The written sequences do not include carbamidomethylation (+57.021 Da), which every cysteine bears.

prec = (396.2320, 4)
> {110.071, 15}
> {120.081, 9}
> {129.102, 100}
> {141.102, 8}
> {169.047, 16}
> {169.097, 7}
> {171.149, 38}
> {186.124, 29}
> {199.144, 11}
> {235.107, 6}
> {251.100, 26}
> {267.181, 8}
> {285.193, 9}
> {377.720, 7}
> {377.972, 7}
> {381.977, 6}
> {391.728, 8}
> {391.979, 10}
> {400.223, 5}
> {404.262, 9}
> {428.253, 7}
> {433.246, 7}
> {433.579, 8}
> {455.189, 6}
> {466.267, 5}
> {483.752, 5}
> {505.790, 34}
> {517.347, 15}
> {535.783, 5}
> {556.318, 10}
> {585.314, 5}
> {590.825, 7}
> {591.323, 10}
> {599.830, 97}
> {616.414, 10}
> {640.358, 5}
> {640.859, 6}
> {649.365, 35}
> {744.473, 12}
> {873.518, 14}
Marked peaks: y3 +RTK (404.262), y4 +L (517.347), y5 +V (616.414), y6 +Q (744.473), y7 +E (873.518), y8++ +H (505.790), y9++ +T (556.318), y10++ +S (599.830), y10+++ (400.223), y11++ +V (649.365), y11+++ (433.246), y12+++ +V (466.267), y13++++ +K (381.977), b2 +GK (186.124), b3 +V (285.193), b9++ (483.752), y1-H2O (129.102), y7-H2O++ (428.253), y10-H2O++ (590.825), y10-NH3++ (591.323), y11-H2O++ (640.358), b2-NH3 (169.097), b3-H2O (267.181), prec-H2O++++ (391.728), prec-NH3++++ (391.979), internal VV-CO (171.149), internal VV (199.144), internal STHE (455.189), immonium H (110.071), y11+++ isotope (433.579), y11-H2O++ isotope (640.859)
Possible sequences:
1. GKVVSTHEQVLRTK | 99%
Precursor error: -0.6 ppm
Matched intensity: 86%
Cleavages seen: 11 of 13
Taxon: Homo sapiens
Measured neutral mass: 1580.899 Da

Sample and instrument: Biological source: Homo sapiens. Fragmented by HCD.